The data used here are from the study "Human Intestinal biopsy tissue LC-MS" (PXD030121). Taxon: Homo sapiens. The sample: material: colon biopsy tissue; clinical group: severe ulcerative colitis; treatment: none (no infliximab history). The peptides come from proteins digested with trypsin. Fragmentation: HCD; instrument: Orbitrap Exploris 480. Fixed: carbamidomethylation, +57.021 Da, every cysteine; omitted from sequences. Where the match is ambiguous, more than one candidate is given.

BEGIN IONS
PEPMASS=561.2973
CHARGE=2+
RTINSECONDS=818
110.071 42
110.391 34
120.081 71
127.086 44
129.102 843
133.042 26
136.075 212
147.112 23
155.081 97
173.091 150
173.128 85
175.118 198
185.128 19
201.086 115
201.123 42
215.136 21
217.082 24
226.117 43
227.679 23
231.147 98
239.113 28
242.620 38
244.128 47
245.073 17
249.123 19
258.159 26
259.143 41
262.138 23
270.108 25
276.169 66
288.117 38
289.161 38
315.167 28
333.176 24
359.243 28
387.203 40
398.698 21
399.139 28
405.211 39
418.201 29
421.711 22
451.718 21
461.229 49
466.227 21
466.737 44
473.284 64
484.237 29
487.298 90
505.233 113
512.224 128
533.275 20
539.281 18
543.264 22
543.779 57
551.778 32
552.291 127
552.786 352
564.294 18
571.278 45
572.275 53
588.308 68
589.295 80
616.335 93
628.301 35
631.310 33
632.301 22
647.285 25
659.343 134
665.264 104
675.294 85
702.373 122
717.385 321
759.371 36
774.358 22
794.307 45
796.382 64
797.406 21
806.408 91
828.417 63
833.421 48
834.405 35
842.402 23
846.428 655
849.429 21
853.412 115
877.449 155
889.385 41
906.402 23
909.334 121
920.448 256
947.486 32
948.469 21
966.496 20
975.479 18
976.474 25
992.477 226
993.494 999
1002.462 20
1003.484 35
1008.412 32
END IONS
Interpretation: KFETEQALR
Confidence: very high, 99%
Chemical formula: C49H80N14O16
Error: -6.8 ppm
Backbone bonds with an ion: 8 of 8
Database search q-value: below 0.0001
Precursor neutral mass: 1120.580 Da
Residues whose order the peaks leave open: none
Peak assignments:
  175.118 y1+
  359.243 y3+
  487.298 y4+
  616.335 y5+
  717.385 y6+
  846.428 y7+
  993.494 y8+
  276.169 b2+
  405.211 b3+
  834.405 b7+
  947.486 b8+
  828.417 y7-H2O+
  975.479 y8-H2O+
  976.474 y8-NH3+
  258.159 b2-H2O+
  259.143 b2-NH3+
  387.203 b3-H2O+
  552.291 parent-H2O++
  552.786 parent-NH3++
  120.081 immonium F